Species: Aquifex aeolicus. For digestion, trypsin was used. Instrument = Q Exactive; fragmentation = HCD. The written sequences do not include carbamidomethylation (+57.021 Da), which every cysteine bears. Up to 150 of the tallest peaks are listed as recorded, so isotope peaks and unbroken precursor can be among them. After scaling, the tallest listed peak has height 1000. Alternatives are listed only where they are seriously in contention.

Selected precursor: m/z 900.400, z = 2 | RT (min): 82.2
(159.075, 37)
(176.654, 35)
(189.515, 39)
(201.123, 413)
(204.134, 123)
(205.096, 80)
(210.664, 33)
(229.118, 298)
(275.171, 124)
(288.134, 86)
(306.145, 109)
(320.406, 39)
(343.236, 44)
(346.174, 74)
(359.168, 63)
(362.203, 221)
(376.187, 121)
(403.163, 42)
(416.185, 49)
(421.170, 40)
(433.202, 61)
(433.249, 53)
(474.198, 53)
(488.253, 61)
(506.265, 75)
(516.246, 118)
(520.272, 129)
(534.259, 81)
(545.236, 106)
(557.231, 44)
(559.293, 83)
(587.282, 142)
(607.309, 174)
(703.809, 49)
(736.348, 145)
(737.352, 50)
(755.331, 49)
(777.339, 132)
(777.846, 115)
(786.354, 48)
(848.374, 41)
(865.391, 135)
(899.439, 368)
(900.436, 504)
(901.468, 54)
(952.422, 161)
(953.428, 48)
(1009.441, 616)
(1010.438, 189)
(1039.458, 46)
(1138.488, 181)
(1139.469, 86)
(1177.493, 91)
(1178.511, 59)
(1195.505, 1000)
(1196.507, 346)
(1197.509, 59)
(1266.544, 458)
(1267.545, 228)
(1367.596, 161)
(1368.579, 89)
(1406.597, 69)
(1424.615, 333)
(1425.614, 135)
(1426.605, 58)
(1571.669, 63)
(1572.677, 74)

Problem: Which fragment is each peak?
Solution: 159.075 [internal-GT] | 201.123 [a2] | 204.134 [y2] | 205.096 [internal-FG] | 229.118 [b2] | 275.171 [y3] | 288.134 [internal-FGT-H2O] | 306.145 [internal-FGT] | 362.203 [y4] | 376.187 [b3] | 506.265 [a5] | 516.246 [b5-H2O] | 520.272 [y6] | 534.259 [b5] | 587.282 [b6-H2O] | 607.309 [y7] | 703.809 [y16-H2O 2+] | 736.348 [y8] | 737.352 [y8 isotope] | 777.339 [y17-H2O 2+] | 777.846 [y17-H2O 2+ isotope] | 848.374 [b9] | 865.391 [y9] | 952.422 [y10] | 953.428 [y10 isotope] | 1009.441 [y11] | 1010.438 [y11 isotope] | 1138.488 [y12] | 1177.493 [y13-H2O] | 1195.505 [y13] | 1196.507 [y13 isotope] | 1197.509 [y13 2nd isotope] | 1266.544 [y14] | 1267.545 [y14 isotope] | 1367.596 [y15] | 1406.597 [y16-H2O] | 1424.615 [y16] | 1425.614 [y16 isotope] | 1426.605 [y16 2nd isotope] | 1571.669 [y17] | 1572.677 [y17 isotope]

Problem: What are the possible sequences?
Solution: DIFGTAGEGSEESSASAGK
Posterior probability: 0.99
Runners-up: -

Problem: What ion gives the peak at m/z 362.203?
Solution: The peak at m/z 362.203 comes from y4, that is, the last 4 residues (SAGK), charge 1+.

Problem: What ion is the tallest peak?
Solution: The ion observed at m/z 1195.505 is y13. It represents the last 13 residues (GEGSEESSASAGK), charge 1+.